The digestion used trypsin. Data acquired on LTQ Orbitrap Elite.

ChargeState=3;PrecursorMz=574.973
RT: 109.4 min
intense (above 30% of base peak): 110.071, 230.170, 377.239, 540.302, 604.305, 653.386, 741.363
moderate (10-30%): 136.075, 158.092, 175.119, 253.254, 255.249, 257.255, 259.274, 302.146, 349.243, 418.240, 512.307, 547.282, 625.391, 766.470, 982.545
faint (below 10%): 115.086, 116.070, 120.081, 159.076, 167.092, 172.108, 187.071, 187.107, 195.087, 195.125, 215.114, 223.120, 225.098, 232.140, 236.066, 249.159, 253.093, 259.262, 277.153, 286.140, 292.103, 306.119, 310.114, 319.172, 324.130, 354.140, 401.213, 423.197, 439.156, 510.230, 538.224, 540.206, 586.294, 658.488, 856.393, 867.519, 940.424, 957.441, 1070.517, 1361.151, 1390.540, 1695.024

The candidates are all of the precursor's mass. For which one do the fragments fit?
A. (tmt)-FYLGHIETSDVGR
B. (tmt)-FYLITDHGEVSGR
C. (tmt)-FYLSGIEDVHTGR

B fits best. Matches (b and y ions) = 6 for A, 16 for B and 6 for C.

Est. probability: 99%
Annotated peaks: 175.119 = y1, 232.140 = y2, 319.172 = y3, 418.240 = y4, 547.282 = y5, 604.305 = y6, 741.363 = y7, 856.393 = y8, 957.441 = y9, 1070.517 = y10, 377.239 = b1, 540.302 = b2, 653.386 = b3, 766.470 = b4, 867.519 = b5, 982.545 = b6, 158.092 = y1-NH3, 215.114 = y2-NH3, 302.146 = y3-NH3, 401.213 = y4-NH3, 586.294 = y6-H2O, 349.243 = a1, 512.307 = a2, 625.391 = a3, 159.076 = int GE-CO, 167.092 = int HG-CO, 187.071 = int GE, 187.107 = int VS, 195.087 = int HG, 225.098 = int DH-CO, 249.159 = int YL-CO, 253.093 = int DH, 277.153 = int YL, 286.140 = int GEV, 306.119 = int HGE-H2O, 310.114 = int DHG, 324.130 = int HGE, 354.140 = int TDH, 423.197 = int HGEV, 439.156 = int DHGE, 110.071 = imm H, 120.081 = imm F, 136.075 = imm Y, 230.170 = whole tag